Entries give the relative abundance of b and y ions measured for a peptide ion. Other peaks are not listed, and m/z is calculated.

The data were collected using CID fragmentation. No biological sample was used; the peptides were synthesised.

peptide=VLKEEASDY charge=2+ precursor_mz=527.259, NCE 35
- 182.081 (250) y1
- 213.160 (220) b2
- 297.108 (250) y2
- 341.255 (30) b3
- 384.140 (120) y3
- 436.722 (370) b8 2+
- 455.177 (160) y4
- 470.297 (60) b4
- 477.724 (20) y8 2+
- 584.220 (30) y5
- 599.340 (220) b5
- 670.377 (270) b6
- 713.262 (110) y6
- 757.409 (260) b7
- 841.357 (1000) y7
- 872.436 (540) b8
- 954.441 (100) y8

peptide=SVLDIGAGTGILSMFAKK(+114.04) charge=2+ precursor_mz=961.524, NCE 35
- 300.192 (20) b3
- 389.251 (290) y2
- 415.219 (190) b4
- 460.288 (270) y3
- 528.303 (100) b5
- 554.813 (20) y9 2+
- 585.324 (80) b6
- 605.337 (20) y10 2+
- 607.356 (400) y4
- 633.847 (30) y11 2+
- 656.361 (150) b7
- 669.366 (40) y12 2+
- 697.877 (90) y13 2+
- 713.383 (80) b8
- 738.397 (310) y5
- 754.419 (310) y14 2+
- 811.932 (170) y15 2+
- 814.430 (130) b9
- 825.429 (770) y6
- 831.450 (30) b17 2+
- 868.474 (280) y16 2+
- 871.452 (90) b10
- 918.008 (50) y17 2+
- 938.513 (680) y7
- 984.536 (110) b11
- 1051.597 (170) y8
- 1097.620 (140) b12
- 1108.618 (530) y9
- 1184.652 (90) b13
- 1209.666 (230) y10
- 1266.688 (770) y11
- 1315.693 (50) b14
- 1337.725 (270) y12
- 1394.746 (1000) y13
- 1462.761 (70) b15
- 1507.830 (100) y14
- 1533.798 (80) b16
- 1622.857 (60) y15
- 1661.893 (80) b17
- 1735.941 (10) y16

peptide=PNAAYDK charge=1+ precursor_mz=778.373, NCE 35
- 262.140 (40) y2
- 283.140 (170) b3
- 354.177 (190) b4
- 425.203 (260) y3
- 496.240 (130) y4
- 517.241 (300) b5
- 567.277 (250) y5
- 632.267 (1000) b6
- 681.320 (80) y6

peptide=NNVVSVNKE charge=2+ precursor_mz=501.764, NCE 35
- 148.060 (40) y1
- 229.093 (290) b2
- 276.155 (50) y2
- 328.162 (690) b3
- 387.721 (20) y7 2+
- 390.198 (120) y3
- 427.230 (280) b4
- 428.238 (160) b8 2+
- 444.743 (50) y8 2+
- 489.267 (120) y4
- 514.262 (20) b5
- 576.299 (480) y5
- 613.330 (30) b6
- 675.367 (1000) y6
- 727.373 (60) b7
- 774.436 (300) y7
- 855.468 (230) b8

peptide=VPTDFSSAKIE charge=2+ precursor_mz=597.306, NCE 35
- 197.128 (40) b2
- 261.145 (140) y2
- 298.176 (30) b3
- 389.239 (60) y3
- 413.203 (100) b4
- 460.277 (60) y4
- 467.237 (60) b9 2+
- 499.245 (40) y9 2+
- 523.779 (470) b10 2+
- 547.309 (1000) y5
- 560.271 (90) b5
- 634.341 (210) y6
- 647.304 (30) b6
- 734.336 (20) b7
- 781.409 (220) y7
- 805.373 (130) b8
- 896.436 (110) y8
- 933.468 (330) b9
- 997.484 (240) y9
- 1046.552 (90) b10
- 1094.536 (70) y10

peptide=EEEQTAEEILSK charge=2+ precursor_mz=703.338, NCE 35
- 234.145 (260) y2
- 259.092 (60) b2
- 347.229 (420) y3
- 388.135 (60) b3
- 460.313 (400) y4
- 509.774 (70) y9 2+
- 516.194 (50) b4
- 574.296 (170) y10 2+
- 589.356 (570) y5
- 617.241 (110) b5
- 638.817 (20) y11 2+
- 688.278 (130) b6
- 718.398 (980) y6
- 789.435 (820) y7
- 817.321 (40) b7
- 890.483 (1000) y8
- 946.364 (70) b8
- 1018.542 (220) y9
- 1059.448 (120) b9
- 1147.584 (220) y10
- 1172.532 (130) b10
- 1259.564 (60) b11